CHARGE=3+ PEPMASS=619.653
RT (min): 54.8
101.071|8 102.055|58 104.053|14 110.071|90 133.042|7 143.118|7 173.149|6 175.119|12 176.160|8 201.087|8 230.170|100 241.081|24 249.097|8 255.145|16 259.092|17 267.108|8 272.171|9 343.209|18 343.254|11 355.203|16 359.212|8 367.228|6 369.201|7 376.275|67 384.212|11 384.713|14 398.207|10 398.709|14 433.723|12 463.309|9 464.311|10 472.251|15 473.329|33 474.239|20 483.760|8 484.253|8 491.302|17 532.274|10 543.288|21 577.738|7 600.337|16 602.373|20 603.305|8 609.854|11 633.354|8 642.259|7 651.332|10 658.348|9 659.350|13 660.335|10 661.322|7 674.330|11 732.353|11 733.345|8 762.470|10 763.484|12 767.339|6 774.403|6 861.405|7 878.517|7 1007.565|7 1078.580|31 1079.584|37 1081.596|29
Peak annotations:
y1 376.275
y2 473.329
y3 633.354
b1 343.254
b3 600.337
b4++ 369.201
b5++ 433.723
Imm-Q 101.071
Imm-E 102.055
Imm-H 110.071
Imm-C(cam) 133.042
tag ion 230.170
Rank 1: (tmt)-LPC(cam)HETQEC(cam)PK(tmt) (0.99)
Mods: a TMT 6/10/11-plex tag on the N-terminus, carbamidomethylation on C3, carbamidomethylation on C9 and a TMT 6/10/11-plex tag on K11
Calculated mass: 1855.9326 Da
Intensity explained: 40%
Bond coverage: 7 of 10
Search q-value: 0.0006
Source protein: Fibulin-1 (FBLN1, A0A8P0TDL8)
Residues: 630-640
Taxon: Canis lupus
Residues the ladder does not order: P2-C3, T6-E8

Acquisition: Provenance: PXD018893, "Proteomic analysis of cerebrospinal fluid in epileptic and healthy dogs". Biological source: Canis lupus familiaris. Recorded for this sample: material: cerebrospinal fluid. Proteins were subjected to digestion with trypsin. The instrument was Q Exactive Plus.